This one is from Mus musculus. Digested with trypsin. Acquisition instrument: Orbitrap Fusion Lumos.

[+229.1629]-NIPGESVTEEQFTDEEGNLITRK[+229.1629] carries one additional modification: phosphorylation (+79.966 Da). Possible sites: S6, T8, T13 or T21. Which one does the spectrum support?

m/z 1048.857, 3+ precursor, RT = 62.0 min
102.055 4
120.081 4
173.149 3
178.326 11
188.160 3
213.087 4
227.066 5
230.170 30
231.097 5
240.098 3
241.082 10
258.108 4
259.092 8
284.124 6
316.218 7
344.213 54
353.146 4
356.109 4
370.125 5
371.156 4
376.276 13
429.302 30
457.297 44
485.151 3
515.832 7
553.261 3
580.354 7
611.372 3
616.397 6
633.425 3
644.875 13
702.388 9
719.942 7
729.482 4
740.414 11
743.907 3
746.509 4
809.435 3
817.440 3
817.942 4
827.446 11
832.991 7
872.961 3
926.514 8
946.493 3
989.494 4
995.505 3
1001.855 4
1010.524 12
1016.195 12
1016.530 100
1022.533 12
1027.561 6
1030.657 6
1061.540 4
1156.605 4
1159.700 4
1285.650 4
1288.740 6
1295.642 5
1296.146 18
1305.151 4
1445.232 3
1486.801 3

T13 carries the modification: [+229.1629]-NIPGESVTEEQFT[+79.9663]DEEGNLITRK[+229.1629]. The signal assigned to b8 at 1027.561, b9 at 1156.605 and b10 at 1285.650 is compatible with T13 and not with T8. Take b6 at 827.446, b7 at 926.514 and b8 at 1027.561: this evidence fits T13 and not S6. The observation of y8^2 at 580.354, y9^2 at 644.875 and y10^2 at 702.388 is consistent with T13 and inconsistent with T21.

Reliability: 0.99
Interpreted peaks: Imm-E 102.055 | Imm-F 120.081 | int(TE-18) 213.087 | whole tag 230.170 | int(TE) 231.097 | int(EQ-18) 240.098 | int(EE-18) 241.082 | int(EQ) 258.108 | int(EE) 259.092 | int(PGE) 284.124 | a1 316.218 | b1 344.213 | int(PGES) 371.156 | y1 376.276 | a2 429.302 | b2 457.297 | y7^2 515.832 | y8^2 580.354 | b4 611.372 | y3-17 616.397 | y3 633.425 | y9^2 644.875 | y10^2 702.388 | y4-17 729.482 | b5 740.414 | y11-98^2 743.907 | y4 746.509 | b6-18 809.435 | y12-98^2 817.440 | y12-98^2 13C 817.942 | b6 827.446 | b7 926.514 | precursor-98^3 1016.195 | b8 1027.561 | y7 1030.657 | b9 1156.605 | y8 1159.700 | b10 1285.650 | y9 1288.740 | y21-98^2 1295.642 | y11-98 1486.801